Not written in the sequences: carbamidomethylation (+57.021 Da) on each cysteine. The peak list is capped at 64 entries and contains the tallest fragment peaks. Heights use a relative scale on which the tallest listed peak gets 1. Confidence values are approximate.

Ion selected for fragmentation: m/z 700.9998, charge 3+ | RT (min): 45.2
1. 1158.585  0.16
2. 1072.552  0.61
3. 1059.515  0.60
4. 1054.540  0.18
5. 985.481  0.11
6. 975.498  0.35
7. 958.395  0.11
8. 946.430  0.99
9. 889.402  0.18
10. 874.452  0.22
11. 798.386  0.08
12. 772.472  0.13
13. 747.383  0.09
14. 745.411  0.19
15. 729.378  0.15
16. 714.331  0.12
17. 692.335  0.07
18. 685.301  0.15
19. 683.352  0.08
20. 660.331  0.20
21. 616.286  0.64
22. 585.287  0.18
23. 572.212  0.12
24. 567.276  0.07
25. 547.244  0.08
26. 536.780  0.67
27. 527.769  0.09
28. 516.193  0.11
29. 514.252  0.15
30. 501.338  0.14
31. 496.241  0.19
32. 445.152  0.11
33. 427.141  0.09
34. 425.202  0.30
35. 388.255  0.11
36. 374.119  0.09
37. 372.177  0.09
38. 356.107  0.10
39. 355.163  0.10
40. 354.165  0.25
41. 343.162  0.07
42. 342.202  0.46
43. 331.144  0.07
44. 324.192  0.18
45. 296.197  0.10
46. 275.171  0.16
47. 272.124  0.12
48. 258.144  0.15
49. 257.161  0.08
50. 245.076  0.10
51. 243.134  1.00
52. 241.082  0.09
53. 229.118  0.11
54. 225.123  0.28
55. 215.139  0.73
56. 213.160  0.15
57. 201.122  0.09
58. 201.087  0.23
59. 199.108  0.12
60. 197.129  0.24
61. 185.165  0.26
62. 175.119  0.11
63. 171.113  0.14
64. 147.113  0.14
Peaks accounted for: 243.134 b_2, 215.139 a_2, 536.780 y_9(2+), 1072.552 y_9, 342.202 internal-DLI, 975.498 y_8, 425.202 b_4-H2O, 225.123 b_2-H2O, 354.165 b_3-H2O, 201.087 internal-EA, 874.452 y_7, 745.411 y_6, 496.241 b_5-H2O, 1054.540 y_9-H2O, 585.287 b_6, 275.171 y_2, 514.252 b_5, 685.301 internal-PTEEDL, 258.144 y_2-NH3, 171.113 internal-PT-CO, 501.338 y_4, 147.113 y_1, 714.331 b_7, 272.124 internal-EAA, 199.108 internal-PT, 958.395 b_9, 388.255 y_3, 229.118 internal-DL, 356.107 internal-EED-H2O, 245.076 internal-ED, 201.122 internal-DL-CO, 374.119 internal-EED, 372.177 b_3, 527.769 y_9-H2O(2+), 257.161 y_2-H2O, 343.162 internal-EAAA, 567.276 b_6-H2O
Possible peptides:
  ELEAAAEEDAPTEEDLIQK, very strong
PTMs: none; Calculated mass: 2099.9746 Da; Precursor error: +1.4 ppm; Cleavages seen: 14 of 18; Source protein: Uncharacterized protein (PSYICH_LOCUS8518, A0A9P0GG61); Order taken from the database: E1-L2, E8-D9, E14-D15

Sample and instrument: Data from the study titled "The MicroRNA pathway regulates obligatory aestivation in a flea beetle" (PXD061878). Sample: Psylliodes chrysocephalus. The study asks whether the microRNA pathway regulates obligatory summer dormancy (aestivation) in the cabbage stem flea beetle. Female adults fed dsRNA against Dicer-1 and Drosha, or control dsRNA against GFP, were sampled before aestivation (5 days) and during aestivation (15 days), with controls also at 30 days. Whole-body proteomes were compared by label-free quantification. Recorded for this sample: material: whole body, adult females (pool of 4). The enzyme used for digestion was trypsin. Which instrument and fragmentation? Q Exactive and HCD.